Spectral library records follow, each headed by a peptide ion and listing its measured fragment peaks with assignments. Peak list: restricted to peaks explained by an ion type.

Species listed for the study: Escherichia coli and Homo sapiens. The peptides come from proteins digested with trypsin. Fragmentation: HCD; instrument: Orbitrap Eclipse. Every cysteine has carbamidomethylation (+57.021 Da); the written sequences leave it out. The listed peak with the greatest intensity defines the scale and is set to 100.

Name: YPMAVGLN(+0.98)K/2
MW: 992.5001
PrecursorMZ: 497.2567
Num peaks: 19
84.080 28 imm(K-NH3)
86.096 71 imm(L/I)
104.052 9 imm(M)
129.102 31 y1-H2O
130.086 13 y1-NH3
136.075 100 imm(Y)
147.112 24 y1
201.105 13 int. PM-CO
229.100 9 int. PM
233.128 15 a2
261.123 8 b2
262.139 9 y2
300.137 8 int. PMA
415.725 57 y8^2
432.245 13 y4
531.313 9 y5
602.350 30 y6
733.390 35 y7
830.443 16 y8
Match probability: 0.99

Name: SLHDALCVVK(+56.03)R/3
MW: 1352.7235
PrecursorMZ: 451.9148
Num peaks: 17
110.071 58 imm(H)
133.043 30 imm(C(cam))
175.119 33 y1
201.123 19 b2
229.658 7 y3^2
324.130 8 int. HDA
338.182 16 b3
342.214 13 y2-NH3
359.240 36 y2
366.178 26 int. LHD
458.309 100 y3
524.247 43 b5
557.377 65 y4
609.336 8 a6
637.330 31 b6
717.407 27 y5
797.360 13 b7
Match probability: 0.90

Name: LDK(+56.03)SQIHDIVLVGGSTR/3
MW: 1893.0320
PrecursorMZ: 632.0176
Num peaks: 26
110.071 9 imm(H)
175.119 17 y1
201.123 14 a2
229.118 12 b2
300.155 7 int. DK(+56.03)
413.239 14 b3
420.220 12 y4
477.241 100 y5
497.254 55 b8^2
553.796 24 b9^2
576.310 70 y6
603.330 15 b10^2
689.393 62 y7
741.408 23 b6
788.460 36 y8
833.461 26 y15^2
878.471 6 b7
884.524 7 y9-NH3
890.980 31 y16^2
901.545 11 y9
993.500 20 b8
1016.571 22 y10
1106.582 18 b9
1153.629 18 y11
1205.648 27 b10
1318.732 8 b11
Match probability: 0.85